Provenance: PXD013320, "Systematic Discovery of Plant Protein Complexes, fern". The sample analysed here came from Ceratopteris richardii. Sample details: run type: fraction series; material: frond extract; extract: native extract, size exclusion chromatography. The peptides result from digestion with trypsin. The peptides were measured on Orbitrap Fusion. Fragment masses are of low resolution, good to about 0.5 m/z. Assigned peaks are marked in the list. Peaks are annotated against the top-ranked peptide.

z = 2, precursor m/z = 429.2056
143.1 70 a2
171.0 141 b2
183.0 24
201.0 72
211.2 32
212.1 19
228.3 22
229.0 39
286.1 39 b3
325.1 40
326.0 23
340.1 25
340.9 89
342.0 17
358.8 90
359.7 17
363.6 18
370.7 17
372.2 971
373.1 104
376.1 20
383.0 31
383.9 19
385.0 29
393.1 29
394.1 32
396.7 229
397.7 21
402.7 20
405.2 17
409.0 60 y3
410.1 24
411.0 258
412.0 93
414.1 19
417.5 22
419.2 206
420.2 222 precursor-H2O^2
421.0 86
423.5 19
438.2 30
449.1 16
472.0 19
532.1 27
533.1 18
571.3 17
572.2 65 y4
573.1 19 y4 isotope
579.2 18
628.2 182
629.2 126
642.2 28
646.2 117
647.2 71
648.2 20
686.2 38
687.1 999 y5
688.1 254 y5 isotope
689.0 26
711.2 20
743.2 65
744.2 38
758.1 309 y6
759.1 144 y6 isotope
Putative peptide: VADYFDK
Certainty: 95%
Modified residues: none; Share of listed intensity explained: 39%; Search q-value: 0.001; From protein: Serine hydroxymethyltransferase (KP509_28G027700, A0A8T2RCT2); Measured neutral mass: 856.397 Da